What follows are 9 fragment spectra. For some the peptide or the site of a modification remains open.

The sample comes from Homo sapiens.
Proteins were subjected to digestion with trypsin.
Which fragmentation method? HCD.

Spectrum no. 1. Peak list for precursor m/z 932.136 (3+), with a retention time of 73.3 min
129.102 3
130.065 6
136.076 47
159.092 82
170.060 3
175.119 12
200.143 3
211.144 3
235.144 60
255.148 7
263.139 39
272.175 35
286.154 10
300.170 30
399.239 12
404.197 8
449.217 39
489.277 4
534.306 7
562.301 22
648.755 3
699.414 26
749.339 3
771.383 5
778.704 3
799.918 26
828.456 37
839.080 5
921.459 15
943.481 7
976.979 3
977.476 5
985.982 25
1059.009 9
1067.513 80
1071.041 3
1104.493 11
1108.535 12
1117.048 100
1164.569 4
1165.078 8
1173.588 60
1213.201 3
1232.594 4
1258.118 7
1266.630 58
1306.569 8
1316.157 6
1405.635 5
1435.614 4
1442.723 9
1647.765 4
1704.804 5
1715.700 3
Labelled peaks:
175.119,y1
489.277,y4
699.414,y6
828.456,y7
943.481,y8
921.459,y15(2+)
985.982,y16(2+)
1067.513,y17(2+)
1117.048,y18(2+)
1173.588,y19(2+)
1266.630,y20(2+)
1316.157,y21(2+)
263.139,b2
449.217,b3
562.301,b4
976.979,y16-H2O(2+)
977.476,y16-NH3(2+)
1059.009,y17-NH3(2+)
1108.535,y18-NH3(2+)
1165.078,y19-NH3(2+)
1258.118,y20-NH3(2+)
235.144,a2
534.306,a4
211.144,int. PL
272.175,int. WL-CO
286.154,int. VW
300.170,int. WL
399.239,int. VWL
136.076,Y immonium
159.092,W immonium
Proposed peptide: YVWLVYEQ(+0.98)DRPLKC(+57.02)DEPILSNR
P(correct): 95%
Theoretical neutral mass: 2793.3796 Da; Backbone bonds with an ion: 12 of 21; Order not shown by the fragments: Q8-C14, P17-I18, L19-N21

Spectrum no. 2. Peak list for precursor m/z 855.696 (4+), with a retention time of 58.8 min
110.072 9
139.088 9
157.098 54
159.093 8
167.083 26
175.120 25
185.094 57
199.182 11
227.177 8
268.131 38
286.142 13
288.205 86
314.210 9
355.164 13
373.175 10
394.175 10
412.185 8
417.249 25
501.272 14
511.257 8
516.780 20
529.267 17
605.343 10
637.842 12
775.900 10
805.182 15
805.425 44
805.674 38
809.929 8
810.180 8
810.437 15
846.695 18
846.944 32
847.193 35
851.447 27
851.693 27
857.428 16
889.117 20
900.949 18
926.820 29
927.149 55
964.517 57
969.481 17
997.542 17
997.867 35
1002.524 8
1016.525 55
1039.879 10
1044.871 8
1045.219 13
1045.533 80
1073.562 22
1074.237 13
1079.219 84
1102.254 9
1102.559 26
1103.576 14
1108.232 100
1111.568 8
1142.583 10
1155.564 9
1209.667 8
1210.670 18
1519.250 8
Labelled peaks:
175.120,y1
288.205,y2
417.249,y3
516.780,y9(2+)
637.842,y11(2+)
775.900,y13(2+)
857.428,y14(2+)
900.949,y15(2+)
969.481,y16(2+)
889.117,y22(3+)
926.820,y23(3+)
964.517,y24(3+)
997.542,y25(3+)
1079.219,y28(3+)
1108.232,y29(3+)
185.094,b2
286.142,b3
373.175,b4
529.267,b6
810.437,b15(2+)
1073.562,b19(2+)
1044.871,b28(3+)
167.083,b2-H2O
268.131,b3-H2O
355.164,b4-H2O
412.185,b5-H2O
511.257,b6-H2O
157.098,a2
501.272,a6
851.447,prec-NH3(4+)
199.182,int. IL-CO
227.177,int. IL
314.210,int. ILS
110.072,H immonium
851.693,prec-NH3(4+) M+1
927.149,y23(3+) M+1
Proposed peptide: PSTSGVILSIRELEHSYFELESSGLRDEIR
P(correct): 99%
Theoretical neutral mass: 3418.7369 Da; Backbone bonds with an ion: 17 of 29; Order not shown by the fragments: S9-E14, F18-E19, L20-E21, S22-D27

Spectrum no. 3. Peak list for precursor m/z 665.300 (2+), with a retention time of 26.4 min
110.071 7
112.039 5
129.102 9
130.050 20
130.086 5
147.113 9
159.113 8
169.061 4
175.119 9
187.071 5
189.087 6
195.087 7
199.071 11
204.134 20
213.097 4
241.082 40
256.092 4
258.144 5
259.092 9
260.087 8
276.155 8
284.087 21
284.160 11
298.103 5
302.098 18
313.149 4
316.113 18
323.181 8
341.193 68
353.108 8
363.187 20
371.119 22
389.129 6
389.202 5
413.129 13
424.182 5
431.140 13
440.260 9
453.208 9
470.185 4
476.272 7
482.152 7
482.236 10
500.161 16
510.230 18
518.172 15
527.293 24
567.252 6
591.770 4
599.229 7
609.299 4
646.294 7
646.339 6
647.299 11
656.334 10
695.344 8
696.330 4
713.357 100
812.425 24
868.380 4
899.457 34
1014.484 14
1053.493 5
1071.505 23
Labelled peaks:
147.113,y1
204.134,y2
341.193,y3
440.260,y4
527.293,y5
656.334,y6
713.357,y7
812.425,y8
899.457,y9
1014.484,y10
1071.505,y11
130.050,b1
259.092,b2
316.113,b3
431.140,b4
518.172,b5
129.102,y1-H2O
130.086,y1-NH3
323.181,y3-H2O
695.344,y7-H2O
696.330,y7-NH3
1053.493,y11-H2O
591.770,y12-H2O(2+)
241.082,b2-H2O
298.103,b3-H2O
413.129,b4-H2O
500.161,b5-H2O
599.229,b6-H2O
169.061,int. EG-H2O
187.071,int. EG
195.087,int. HG
260.087,int. GDS
284.087,int. EGD-H2O
302.098,int. EGD
389.129,int. EGDS
453.208,int. ESVH
110.071,H immonium
Proposed peptide: (+42.01)-SEGDSVGESVHGK
P(correct): 99%
Theoretical neutral mass: 1328.5844 Da; Backbone bonds with an ion: 12 of 12; Order not shown by the fragments: none

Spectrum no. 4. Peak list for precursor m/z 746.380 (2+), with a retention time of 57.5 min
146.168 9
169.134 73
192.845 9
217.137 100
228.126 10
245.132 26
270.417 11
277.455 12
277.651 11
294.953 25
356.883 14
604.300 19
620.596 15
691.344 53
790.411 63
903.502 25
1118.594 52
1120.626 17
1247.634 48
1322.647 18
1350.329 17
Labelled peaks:
691.344,y5
790.411,y6
903.502,y7
1118.594,y9
1247.634,y10
245.132,b2
217.137,a2
Proposed peptide: IMQ(+0.98)SQIVSFYFK
P(correct): 90%
Theoretical neutral mass: 1490.7479 Da; Backbone bonds with an ion: 5 of 11; Order not shown by the fragments: I1-M2, S4-Q5, S8-K12

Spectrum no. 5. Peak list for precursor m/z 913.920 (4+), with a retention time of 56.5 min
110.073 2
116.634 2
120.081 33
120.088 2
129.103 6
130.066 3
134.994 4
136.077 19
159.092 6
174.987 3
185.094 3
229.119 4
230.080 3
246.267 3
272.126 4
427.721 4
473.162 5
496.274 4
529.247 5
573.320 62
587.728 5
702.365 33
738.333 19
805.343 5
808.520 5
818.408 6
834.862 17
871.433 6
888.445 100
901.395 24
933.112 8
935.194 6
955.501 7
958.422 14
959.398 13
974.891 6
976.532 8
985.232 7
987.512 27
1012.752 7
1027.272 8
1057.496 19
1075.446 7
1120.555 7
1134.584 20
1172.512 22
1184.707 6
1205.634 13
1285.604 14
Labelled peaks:
573.320,y5
702.365,y6
888.445,y7
987.512,y8
1134.584,y9
738.333,b7
901.395,b8
958.422,b9
1057.496,b10
529.247,b10(2+)
1172.512,b11
1285.604,b12
229.119,int. DI
272.126,int. GVD
473.162,int. NNED
110.073,H immonium
120.081,F immonium
136.077,Y immonium
159.092,W immonium
Proposed peptide: HAQGGTWYGVDINNEDIADN(+0.98)FEAFVWEPAMVR
P(correct): 30%
Not ruled out: HAQGGTWYGVDINN(+0.98)EDIADNFEAFVWEPAMVR (25%); HAQGGTWYGVDIN(+0.98)NEDIADNFEAFVWEPAMVR (15%); HAQGGTWYGVDINNEDIADNFEAFVWEPAMVR as its M+1 isotope (15%)

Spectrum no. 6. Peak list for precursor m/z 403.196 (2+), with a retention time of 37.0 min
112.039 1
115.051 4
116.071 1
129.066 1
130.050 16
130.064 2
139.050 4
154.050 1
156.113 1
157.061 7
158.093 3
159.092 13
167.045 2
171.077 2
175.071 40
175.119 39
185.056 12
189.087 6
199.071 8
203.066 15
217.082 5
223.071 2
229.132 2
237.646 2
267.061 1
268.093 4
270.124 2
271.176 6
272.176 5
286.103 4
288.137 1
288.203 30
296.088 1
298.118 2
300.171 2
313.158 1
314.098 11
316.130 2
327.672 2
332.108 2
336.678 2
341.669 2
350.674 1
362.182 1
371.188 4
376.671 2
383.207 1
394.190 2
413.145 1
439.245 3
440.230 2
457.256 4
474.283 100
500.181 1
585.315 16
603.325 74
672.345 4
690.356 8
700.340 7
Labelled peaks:
175.119,y1
288.203,y2
474.283,y3
603.325,y4
690.356,y5
203.066,b2
332.108,b3
158.093,y1-NH3
271.176,y2-NH3
457.256,y3-NH3
585.315,y4-H2O
672.345,y5-H2O
336.678,y5-H2O(2+)
185.056,b2-H2O
314.098,b3-H2O
500.181,b4-H2O
175.071,a2
394.190,prec-H2O(2+)
189.087,int. SE-CO
199.071,int. SE-H2O
217.082,int. SE
272.176,int. WI-CO
288.137,int. EW-CO
298.118,int. EW-H2O
300.171,int. WI
316.130,int. EW
159.092,W immonium
Proposed peptide: DSEWIR
P(correct): 99%
Theoretical neutral mass: 804.3766 Da; Backbone bonds with an ion: 5 of 5; Order not shown by the fragments: none

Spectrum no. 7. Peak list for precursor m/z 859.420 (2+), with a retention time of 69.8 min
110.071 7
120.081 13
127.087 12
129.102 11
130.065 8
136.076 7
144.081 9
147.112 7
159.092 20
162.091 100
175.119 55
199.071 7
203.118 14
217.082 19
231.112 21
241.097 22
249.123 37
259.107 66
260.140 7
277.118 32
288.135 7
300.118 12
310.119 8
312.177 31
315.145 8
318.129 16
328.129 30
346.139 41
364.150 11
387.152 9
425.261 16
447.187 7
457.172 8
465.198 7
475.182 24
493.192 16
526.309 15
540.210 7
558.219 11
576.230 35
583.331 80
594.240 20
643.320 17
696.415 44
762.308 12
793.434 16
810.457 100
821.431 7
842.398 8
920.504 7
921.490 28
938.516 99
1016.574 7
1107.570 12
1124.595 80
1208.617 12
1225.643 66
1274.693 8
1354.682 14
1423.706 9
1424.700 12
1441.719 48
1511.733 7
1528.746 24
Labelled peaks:
175.119,y1
312.177,y2
425.261,y3
526.309,y4
583.331,y5
696.415,y6
810.457,y7
938.516,y8
1124.595,y9
1225.643,y10
1354.682,y11
1441.719,y12
1528.746,y13
277.118,b2
364.150,b3
493.192,b4
594.240,b5
793.434,y7-NH3
920.504,y8-H2O
921.490,y8-NH3
1107.570,y9-NH3
1208.617,y10-NH3
1423.706,y12-H2O
1424.700,y12-NH3
1511.733,y13-NH3
259.107,b2-H2O
346.139,b3-H2O
475.182,b4-H2O
576.230,b5-H2O
762.308,b6-H2O
162.091,a1
249.123,a2
465.198,a4
199.071,int. SE-H2O
217.082,int. SE
260.140,int. TW-CO
288.135,int. TW
300.118,int. SET-H2O
315.145,int. WQ
318.129,int. SET
110.071,H immonium
120.081,F immonium
159.092,W immonium
Proposed peptide: (+42.01)-FSSETWQNLGTLHR
P(correct): 99%
Theoretical neutral mass: 1716.8220 Da; Backbone bonds with an ion: 13 of 13; Order not shown by the fragments: none

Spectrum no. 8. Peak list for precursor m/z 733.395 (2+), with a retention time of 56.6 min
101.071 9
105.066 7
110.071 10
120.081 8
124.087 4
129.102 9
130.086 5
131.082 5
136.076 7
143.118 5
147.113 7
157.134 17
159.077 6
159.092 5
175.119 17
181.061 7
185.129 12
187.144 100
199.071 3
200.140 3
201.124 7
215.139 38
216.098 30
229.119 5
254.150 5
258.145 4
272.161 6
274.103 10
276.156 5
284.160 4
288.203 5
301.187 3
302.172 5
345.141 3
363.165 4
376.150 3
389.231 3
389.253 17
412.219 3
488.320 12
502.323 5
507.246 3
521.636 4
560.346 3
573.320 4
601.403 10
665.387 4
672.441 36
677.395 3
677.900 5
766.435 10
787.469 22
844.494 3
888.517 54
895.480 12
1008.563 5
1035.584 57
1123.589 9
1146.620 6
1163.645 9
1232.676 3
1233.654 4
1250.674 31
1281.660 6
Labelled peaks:
175.119,y1
288.203,y2
389.253,y3
488.320,y4
601.403,y5
672.441,y6
787.469,y7
888.517,y8
1035.584,y9
1163.645,y10
1250.674,y11
215.139,b2
302.172,b3
1146.620,y10-NH3
573.320,y10-H2O(2+)
1233.654,y11-NH3
284.160,b3-H2O
412.219,b4-H2O
187.144,a2
157.134,int. AL-CO
185.129,int. AL
201.124,int. LS
216.098,int. SQ
363.165,int. SQF
101.071,Q immonium
120.081,F immonium
Proposed peptide: TLSQFTDALVTIR as its M+1 isotope
P(correct): 90%
Theoretical neutral mass: 1463.7984 Da; Backbone bonds with an ion: 11 of 12; Order not shown by the fragments: T1-L2

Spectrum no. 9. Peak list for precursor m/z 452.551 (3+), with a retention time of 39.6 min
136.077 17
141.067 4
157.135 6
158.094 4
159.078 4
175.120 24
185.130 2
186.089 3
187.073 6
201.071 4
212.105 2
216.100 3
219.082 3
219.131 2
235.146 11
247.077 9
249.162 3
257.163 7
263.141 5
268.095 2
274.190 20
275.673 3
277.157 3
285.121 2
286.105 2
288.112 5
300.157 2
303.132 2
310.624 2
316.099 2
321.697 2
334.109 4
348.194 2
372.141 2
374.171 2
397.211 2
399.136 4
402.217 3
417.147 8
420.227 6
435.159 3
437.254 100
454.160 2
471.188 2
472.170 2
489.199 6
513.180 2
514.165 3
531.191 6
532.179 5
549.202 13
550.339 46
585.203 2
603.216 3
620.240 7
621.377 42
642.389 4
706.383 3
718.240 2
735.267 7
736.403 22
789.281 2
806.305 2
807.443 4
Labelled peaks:
175.120,y1
274.190,y2
437.254,y3
219.131,y3(2+)
550.339,y4
275.673,y4(2+)
621.377,y5
736.403,y6
807.443,y7
247.077,b2
334.109,b3
435.159,b4
549.202,b5
620.240,b6
735.267,b7
806.305,b8
158.094,y1-NH3
257.163,y2-NH3
420.227,y3-NH3
316.099,b3-H2O
417.147,b4-H2O
531.191,b5-H2O
532.179,b5-NH3
603.216,b6-NH3
718.240,b7-NH3
789.281,b8-NH3
219.082,a2
157.135,int. AL-CO
159.078,int. AD-CO
185.130,int. AL
186.089,int. NA
187.073,int. AD
216.100,int. TN
235.146,int. YV-CO
249.162,int. LY-CO
263.141,int. YV
277.157,int. LY
285.121,int. STN-H2O
300.157,int. DAL
303.132,int. STN
348.194,int. ALY
374.171,int. STNA
136.077,Y immonium
Proposed peptide: MDSTNADALYVR
P(correct): 99%
Theoretical neutral mass: 1354.6187 Da; Backbone bonds with an ion: 10 of 11; Order not shown by the fragments: M1-D2